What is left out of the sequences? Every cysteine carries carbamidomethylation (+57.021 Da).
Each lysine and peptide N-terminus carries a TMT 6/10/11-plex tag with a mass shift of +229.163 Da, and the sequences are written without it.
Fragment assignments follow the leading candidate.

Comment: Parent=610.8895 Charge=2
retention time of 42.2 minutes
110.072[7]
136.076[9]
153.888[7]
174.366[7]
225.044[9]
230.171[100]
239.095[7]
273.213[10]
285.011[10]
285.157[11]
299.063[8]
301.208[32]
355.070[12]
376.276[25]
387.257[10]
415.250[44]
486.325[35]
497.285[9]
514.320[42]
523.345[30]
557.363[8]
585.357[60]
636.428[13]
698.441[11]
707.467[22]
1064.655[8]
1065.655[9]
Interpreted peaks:
m/z 376.28: y1
m/z 523.35: y2
m/z 636.43: y3
m/z 707.47: y4
m/z 301.21: b1
m/z 415.25: b2
m/z 514.32: b3
m/z 585.36: b4
m/z 698.44: b5
m/z 273.21: a1
m/z 387.26: a2
m/z 486.33: a3
m/z 557.36: a4
m/z 285.16: internal NVA
m/z 230.17: whole tag
Assignment: ANVAIFK
Chance of being right: 99%
Lower-ranked matches: none in contention
Mods: only the fixed ones; Formula: C52[13C]8H99N11[15N]2O13; Share of listed intensity explained: 82%; Neutral mass: 1219.764 Da

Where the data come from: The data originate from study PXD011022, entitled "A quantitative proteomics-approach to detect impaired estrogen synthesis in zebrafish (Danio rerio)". The sample was taken from Danio rerio. Experimental condition: material: liver; time: 21 days exposure. Enzymatic digestion was performed using trypsin. What were the spectra measured on? Q Exactive.